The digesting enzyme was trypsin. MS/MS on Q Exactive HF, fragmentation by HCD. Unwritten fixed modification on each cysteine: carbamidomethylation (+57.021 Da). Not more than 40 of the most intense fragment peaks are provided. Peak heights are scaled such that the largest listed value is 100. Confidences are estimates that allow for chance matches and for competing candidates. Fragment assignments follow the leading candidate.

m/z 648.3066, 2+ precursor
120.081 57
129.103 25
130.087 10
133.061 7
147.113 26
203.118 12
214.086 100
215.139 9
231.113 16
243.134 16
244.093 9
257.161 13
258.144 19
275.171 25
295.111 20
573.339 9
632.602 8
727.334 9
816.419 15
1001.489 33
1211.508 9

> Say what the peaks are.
[(120.081, "imm F"), (129.103, "y1-H2O"), (130.087, "y1-NH3"), (147.113, "y1"), (231.113, "b2-CH4SO"), (244.093, "internal NE"), (257.161, "y2-H2O"), (258.144, "y2-NH3"), (275.171, "y2"), (295.111, "b2"), (573.339, "y5"), (816.419, "y7"), (1001.489, "y9")]

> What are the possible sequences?
FM[Oxidation]GQNENAIQK, 99%

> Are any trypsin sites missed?
No site was missed.

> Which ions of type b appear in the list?
b2.

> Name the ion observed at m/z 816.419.
The peak at m/z 816.419 belongs to y7, i.e. the last 7 residues (NENAIQK), charge 1+.

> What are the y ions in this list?
y1, y2, y5, y7 and y9.